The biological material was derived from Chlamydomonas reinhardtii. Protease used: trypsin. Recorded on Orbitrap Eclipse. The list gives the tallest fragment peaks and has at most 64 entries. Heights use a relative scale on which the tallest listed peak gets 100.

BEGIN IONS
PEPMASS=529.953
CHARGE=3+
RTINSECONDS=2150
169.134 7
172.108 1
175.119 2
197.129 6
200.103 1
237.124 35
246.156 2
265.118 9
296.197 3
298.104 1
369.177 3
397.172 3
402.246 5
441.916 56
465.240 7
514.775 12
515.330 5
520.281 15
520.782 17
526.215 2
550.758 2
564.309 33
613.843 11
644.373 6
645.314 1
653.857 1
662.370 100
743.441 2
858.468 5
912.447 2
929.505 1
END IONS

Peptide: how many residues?
14 amino acid residues.

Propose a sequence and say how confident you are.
{"TYPVVVGARPNMQR": 0.99}

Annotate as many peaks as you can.
662.370 y12^2; 441.916 y12^3; 237.124 a2; 564.309 y10^2; 514.775 y9^2; 613.843 y11^2; 265.118 b2; 169.134 internal PV-CO; 465.240 y8^2; 197.129 internal PV; 296.197 internal PVV; 175.119 y1; 912.447 y8-NH3; 645.314 y5; 653.857 y12-NH3^2